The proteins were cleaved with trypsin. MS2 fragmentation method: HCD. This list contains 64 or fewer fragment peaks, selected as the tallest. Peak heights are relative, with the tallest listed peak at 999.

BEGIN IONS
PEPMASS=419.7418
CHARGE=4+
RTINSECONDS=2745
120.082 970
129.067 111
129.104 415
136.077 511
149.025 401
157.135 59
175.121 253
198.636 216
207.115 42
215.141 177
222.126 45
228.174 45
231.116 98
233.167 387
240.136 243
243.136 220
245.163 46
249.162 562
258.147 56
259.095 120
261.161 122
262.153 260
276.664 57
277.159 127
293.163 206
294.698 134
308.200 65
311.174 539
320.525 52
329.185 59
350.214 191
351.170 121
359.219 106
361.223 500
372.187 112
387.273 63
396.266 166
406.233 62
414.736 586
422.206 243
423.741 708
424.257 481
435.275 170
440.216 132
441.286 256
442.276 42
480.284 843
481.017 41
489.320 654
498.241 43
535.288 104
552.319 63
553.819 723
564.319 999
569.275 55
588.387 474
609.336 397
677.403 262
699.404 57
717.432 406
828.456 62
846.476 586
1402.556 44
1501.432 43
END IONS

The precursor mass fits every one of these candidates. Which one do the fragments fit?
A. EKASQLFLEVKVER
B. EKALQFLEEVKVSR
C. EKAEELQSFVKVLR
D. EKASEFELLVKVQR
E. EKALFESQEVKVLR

It is B, EKALQFLEEVKVSR. The b and y ion matches total 3 for A, 16 for B, 4 for C, 3 for D and 4 for E.

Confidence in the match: secure, 99%
Assigned peaks:
- imm. F, 120.082
- y1, 175.121
- LE-CO internal, 215.141
- VK internal, 228.174
- FL-CO internal, 233.167
- b2-H2O, 240.136
- LE internal, 243.136
- y4^2, 245.163
- b2, 258.147
- EE internal, 259.095
- FL internal, 261.161
- y2, 262.153
- b5-H2O^2, 276.664
- b5-NH3^2, 277.159
- y5^2, 294.698
- b3-H2O, 311.174
- y8^3, 320.525
- b3, 329.185
- y6-H2O^2, 350.214
- y6^2, 359.219
- y3, 361.223
- y7-H2O^2, 414.736
- y7^2, 423.741
- b4-H2O, 424.257
- KALQ internal, 441.286
- y8^2, 480.284
- y4, 489.320
- b5-H2O, 552.319
- y9^2, 553.819
- y5, 588.387
- y10-NH3^2, 609.336
- y6, 717.432
- y7, 846.476